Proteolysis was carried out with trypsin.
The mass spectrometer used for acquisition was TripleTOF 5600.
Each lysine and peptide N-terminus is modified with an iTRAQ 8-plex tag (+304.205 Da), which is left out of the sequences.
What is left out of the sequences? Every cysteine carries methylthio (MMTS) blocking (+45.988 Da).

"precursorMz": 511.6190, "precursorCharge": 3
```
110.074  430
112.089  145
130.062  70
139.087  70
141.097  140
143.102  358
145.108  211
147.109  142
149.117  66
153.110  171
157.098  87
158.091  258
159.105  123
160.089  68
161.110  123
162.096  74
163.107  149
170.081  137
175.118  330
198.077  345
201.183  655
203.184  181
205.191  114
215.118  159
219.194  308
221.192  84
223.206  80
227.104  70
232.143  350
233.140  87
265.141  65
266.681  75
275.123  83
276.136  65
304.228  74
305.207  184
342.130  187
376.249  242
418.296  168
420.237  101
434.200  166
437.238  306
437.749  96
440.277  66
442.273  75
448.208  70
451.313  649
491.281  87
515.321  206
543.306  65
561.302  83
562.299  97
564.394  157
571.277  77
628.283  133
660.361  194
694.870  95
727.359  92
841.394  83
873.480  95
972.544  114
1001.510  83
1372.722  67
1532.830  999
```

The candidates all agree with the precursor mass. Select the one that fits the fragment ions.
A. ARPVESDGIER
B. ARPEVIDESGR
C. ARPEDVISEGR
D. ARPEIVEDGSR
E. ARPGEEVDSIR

It's C: ARPEDVISEGR.

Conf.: highly likely
Fragment annotation:
ion	m/z
y1	175.118
y2	232.143
y4	448.208
y5	561.302
y6	660.361
y9	1001.510
b1	376.249
b2^2	266.681
b5	873.480
b5^2	437.238
b6	972.544
b7^2	543.306
y1-NH3	158.091
y2-NH3	215.118
b2-NH3	515.321
precursor	1532.830
int(PED)	342.130